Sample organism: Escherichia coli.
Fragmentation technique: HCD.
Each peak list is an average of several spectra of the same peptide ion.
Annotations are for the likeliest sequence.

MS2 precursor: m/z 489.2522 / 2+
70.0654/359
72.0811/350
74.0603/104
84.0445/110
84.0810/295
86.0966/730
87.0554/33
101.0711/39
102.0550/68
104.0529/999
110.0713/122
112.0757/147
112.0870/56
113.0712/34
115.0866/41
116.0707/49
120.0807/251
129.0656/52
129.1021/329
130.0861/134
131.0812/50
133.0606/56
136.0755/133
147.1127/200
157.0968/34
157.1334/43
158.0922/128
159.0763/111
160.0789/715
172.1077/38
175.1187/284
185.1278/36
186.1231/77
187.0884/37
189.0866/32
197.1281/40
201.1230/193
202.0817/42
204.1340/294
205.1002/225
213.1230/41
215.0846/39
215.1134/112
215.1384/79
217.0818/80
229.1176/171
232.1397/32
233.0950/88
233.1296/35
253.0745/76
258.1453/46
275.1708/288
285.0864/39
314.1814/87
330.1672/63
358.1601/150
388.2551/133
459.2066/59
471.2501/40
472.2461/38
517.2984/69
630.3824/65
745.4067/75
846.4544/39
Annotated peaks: 147.11 -> y1 +K; 204.13 -> y2 +G; 275.17 -> y3 +A; 388.26 -> y4 +L; 517.30 -> y5 +D(me); 630.38 -> y6 +L; 745.41 -> y7 +D; 846.45 -> y8 +T; 233.10 -> b2 +MT; 129.10 -> y1-H2O; 130.09 -> y1-NH3; 186.12 -> y2-H2O; 258.15 -> y3-NH3; 215.08 -> b2-H2O; 205.10 -> a2; 330.17 -> int(TDL); 358.16 -> int(DLD(me)); 459.21 -> int(TDLD(me)); 471.25 -> int(DLD(me)L); 74.06 -> T immonium; 84.08 -> K-NH3 immonium; 86.10 -> L/I immonium; 104.05 -> M immonium
Peptide candidates:
- MTDLD(me)LAGK (99%)
Elemental formula: C41H72N10O15S | Source protein: Phosphoglycerate kinase (pgk, P0A799) | Residues: 6-14 | Taxon: Escherichia coli